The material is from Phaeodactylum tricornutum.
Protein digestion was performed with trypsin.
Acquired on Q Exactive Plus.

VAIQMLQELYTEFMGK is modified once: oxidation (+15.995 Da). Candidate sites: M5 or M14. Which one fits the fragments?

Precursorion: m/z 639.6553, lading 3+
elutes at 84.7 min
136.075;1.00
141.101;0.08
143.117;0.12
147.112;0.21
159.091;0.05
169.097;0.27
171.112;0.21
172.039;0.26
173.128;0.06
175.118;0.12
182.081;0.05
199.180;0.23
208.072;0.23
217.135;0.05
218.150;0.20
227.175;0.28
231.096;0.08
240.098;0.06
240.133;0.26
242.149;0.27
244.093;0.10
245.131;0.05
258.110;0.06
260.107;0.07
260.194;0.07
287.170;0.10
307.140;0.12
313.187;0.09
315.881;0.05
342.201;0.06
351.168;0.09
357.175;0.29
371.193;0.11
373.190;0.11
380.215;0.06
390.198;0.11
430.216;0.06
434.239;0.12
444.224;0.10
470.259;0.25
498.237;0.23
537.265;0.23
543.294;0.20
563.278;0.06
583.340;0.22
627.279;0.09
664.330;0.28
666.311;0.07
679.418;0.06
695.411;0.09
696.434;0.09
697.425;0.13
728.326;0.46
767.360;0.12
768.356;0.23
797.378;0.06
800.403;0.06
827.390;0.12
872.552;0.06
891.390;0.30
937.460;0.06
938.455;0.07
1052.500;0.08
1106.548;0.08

Ion(s) y4 at 498.237, y6 at 728.326 and y7 at 891.390: match for M14, no match for M5. The modification is assigned to M14: VAIQMLQELYTEFM(+15.99)GK.

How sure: near certain
Ion assignments: 147.112 = y1; 351.168 = y3; 498.237 = y4; 627.279 = y5; 728.326 = y6; 891.390 = y7; 171.112 = b2; 543.294 = b5; 287.170 = y3-64; 434.239 = y4-64; 563.278 = y5-64; 664.330 = y6-64; 827.390 = y7-64; 143.117 = a2; 313.187 = internal AIQ; 371.193 = internal LQE; 373.190 = internal IQM; 444.224 = internal AIQM; 136.075 = imm. Y
Another precursor seems to contribute: ILIQDLLPAAVTEFGDAK/3 at m/z 638.69, with 218.150 = y2; 227.175 = b2; 390.198 = y4; 537.265 = y5; 583.340 = b5; 666.311 = y6; 767.360 = y7; 937.460 = y9